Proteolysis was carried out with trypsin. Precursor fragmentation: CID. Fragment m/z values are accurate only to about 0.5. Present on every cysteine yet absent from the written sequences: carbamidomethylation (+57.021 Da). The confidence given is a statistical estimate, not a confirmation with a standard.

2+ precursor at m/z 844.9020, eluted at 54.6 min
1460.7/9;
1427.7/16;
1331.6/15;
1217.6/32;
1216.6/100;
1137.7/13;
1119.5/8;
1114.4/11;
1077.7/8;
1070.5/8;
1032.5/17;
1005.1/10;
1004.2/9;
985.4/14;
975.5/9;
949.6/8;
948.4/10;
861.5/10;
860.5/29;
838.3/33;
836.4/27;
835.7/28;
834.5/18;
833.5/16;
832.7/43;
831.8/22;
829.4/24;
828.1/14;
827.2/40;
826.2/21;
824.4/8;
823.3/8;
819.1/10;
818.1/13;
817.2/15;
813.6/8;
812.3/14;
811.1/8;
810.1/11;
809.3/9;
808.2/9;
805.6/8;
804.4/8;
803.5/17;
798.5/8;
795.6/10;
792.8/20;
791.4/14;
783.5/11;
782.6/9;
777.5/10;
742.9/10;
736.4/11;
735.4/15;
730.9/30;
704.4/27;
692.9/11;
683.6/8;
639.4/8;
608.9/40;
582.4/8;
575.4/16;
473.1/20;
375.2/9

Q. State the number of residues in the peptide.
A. A total of 16 residues.

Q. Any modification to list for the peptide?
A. No reportable modification.

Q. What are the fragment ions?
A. 375.2 [y3+ +ISR] | 575.4 [y5+ +SL] | 704.4 [y6+ +E] | 803.5 [y7+ +V] | 860.5 [y8+ +G] | 975.5 [y9+ +D] | 1032.5 [y10+ +G] | 1119.5 [y11+ +S] | 1216.6 [y12+ +P] | 608.9 [y12++] | 1331.6 [y13+ +D] | 1460.7 [y14+ +E] | 730.9 [y14++] | 795.6 [y15++ +E] | 473.1 [b4+] | 829.4 [b8+] | 985.4 [b10+ +GV] | 1114.4 [b11+ +E] | 1427.7 [b14+ +SLI] | 639.4 [b6-H2O+] | 804.4 [y7+ isotope] | 861.5 [y8+ isotope] | 1217.6 [y12+ isotope]

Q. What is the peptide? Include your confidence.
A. VEEDPSGDGVESLISR [firm, 99%]

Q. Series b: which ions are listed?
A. b4, b8, b10, b11 and b14.

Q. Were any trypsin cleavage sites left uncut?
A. Zero.